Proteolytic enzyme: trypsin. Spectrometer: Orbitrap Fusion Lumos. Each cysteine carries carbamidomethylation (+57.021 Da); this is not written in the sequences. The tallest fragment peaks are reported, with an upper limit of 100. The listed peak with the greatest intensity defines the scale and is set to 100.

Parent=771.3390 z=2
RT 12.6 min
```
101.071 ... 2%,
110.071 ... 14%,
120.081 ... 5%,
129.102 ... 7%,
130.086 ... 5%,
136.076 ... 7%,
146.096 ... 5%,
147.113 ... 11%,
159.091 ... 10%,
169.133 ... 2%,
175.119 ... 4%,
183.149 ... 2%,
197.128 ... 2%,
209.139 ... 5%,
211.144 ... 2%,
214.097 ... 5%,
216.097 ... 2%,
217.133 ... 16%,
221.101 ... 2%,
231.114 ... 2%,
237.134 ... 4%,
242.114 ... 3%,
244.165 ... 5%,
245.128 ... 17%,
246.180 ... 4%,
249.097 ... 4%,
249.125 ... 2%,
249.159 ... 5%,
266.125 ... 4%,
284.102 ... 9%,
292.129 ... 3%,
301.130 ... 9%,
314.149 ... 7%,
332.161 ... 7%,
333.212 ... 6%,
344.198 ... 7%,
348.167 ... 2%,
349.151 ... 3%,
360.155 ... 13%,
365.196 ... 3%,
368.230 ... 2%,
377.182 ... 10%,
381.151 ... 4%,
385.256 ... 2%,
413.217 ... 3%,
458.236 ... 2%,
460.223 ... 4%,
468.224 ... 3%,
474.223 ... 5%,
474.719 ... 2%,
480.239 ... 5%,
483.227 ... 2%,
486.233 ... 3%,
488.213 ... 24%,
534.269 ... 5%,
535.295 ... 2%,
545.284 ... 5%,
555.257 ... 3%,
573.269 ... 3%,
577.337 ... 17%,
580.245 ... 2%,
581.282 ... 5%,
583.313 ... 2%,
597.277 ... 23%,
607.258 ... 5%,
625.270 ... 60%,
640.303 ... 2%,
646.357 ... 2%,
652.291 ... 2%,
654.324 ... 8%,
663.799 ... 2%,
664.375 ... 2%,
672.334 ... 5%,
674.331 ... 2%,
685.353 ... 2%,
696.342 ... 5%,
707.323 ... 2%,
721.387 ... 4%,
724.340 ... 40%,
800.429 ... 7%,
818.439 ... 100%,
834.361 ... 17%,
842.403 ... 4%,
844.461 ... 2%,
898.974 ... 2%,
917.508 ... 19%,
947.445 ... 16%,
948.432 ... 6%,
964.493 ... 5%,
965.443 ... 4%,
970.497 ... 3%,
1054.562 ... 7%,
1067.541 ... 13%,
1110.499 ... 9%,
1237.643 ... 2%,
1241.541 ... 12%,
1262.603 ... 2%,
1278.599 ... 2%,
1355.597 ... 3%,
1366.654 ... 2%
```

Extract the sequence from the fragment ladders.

Precursor m/z = 771.3390, charge = 2+, neutral mass = 1540.663 Da.

The y ions, taken from the C-terminus, build up from water plus a proton (19.018):
y1 175.119: +156.101 = R
y3 385.256: +210.137 = a gap that fits L/I + P (order open)
y4 545.284: +160.028 = C(+57.02)
y5 674.331: +129.047 = E
y6 834.361: +160.030 = C(+57.02)
y7 947.445: +113.084 = L/I
y8 1110.499: +163.054 = Y
y9 1241.541: +131.042 = M
y10 1355.597: +114.056 = N
Step from the last y ion to MH+: 186.07 = W

Result: WNMYLCEC[210.137]R, incomplete where a mass is shown. Read L as L or I.

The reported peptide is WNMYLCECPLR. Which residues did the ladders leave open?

210.137 Da is PL, whose residues add up to 210.137.
Whole peptide: calculated 1540.663 Da, measured 1540.663.

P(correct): 0.99
Fragment matches:
834.36 y6
947.45 y7
1241.54 y9
159.09 immonium W
301.13 b2
1110.50 y8
284.10 b2-NH3
136.08 immonium Y
545.28 y4
474.22 y7++
175.12 y1
1355.60 y10
674.33 y5
385.26 y3
368.23 y3-NH3